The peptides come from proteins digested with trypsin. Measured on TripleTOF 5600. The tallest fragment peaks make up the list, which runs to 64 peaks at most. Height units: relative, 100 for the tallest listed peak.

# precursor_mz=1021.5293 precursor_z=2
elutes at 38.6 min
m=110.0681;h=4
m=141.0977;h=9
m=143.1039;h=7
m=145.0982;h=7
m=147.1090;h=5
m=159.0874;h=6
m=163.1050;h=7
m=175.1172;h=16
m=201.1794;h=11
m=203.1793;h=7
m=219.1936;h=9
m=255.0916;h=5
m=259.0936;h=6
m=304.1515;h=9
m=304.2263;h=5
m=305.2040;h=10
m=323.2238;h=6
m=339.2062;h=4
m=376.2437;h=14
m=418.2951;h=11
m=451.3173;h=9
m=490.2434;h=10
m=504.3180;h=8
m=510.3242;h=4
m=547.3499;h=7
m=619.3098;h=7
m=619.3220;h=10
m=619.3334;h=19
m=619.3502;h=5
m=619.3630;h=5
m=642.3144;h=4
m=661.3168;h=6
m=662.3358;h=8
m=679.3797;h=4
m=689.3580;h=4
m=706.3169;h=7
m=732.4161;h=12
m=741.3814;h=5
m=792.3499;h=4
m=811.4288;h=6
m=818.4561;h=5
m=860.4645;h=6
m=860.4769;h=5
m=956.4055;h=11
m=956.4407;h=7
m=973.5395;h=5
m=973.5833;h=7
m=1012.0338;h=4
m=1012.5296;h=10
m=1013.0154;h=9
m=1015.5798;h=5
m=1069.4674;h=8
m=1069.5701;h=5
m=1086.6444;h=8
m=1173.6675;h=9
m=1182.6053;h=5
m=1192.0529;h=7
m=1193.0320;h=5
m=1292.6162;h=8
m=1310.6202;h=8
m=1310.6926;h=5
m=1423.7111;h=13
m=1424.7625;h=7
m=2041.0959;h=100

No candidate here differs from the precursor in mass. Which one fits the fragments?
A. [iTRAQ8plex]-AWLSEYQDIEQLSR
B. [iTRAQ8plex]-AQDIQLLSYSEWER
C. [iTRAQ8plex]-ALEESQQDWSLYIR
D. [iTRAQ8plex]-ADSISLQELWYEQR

Selected: B, [iTRAQ8plex]-AQDIQLLSYSEWER. Number of matched b and y ions: 3 for A, 13 for B, 2 for C and 2 for D.

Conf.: secure, 99%
Explained peaks:
175.1172  y1
490.2434  y3
706.3169  y5
956.4055  y7
1310.6202  y10
1423.7111  y11
376.2437  b1
504.3180  b2
619.3334  b3
732.4161  b4
860.4769  b5
1086.6444  b7
1173.6675  b8
1292.6162  y10-H2O
1012.5296  prec-H2O 2+
1013.0154  prec-NH3 2+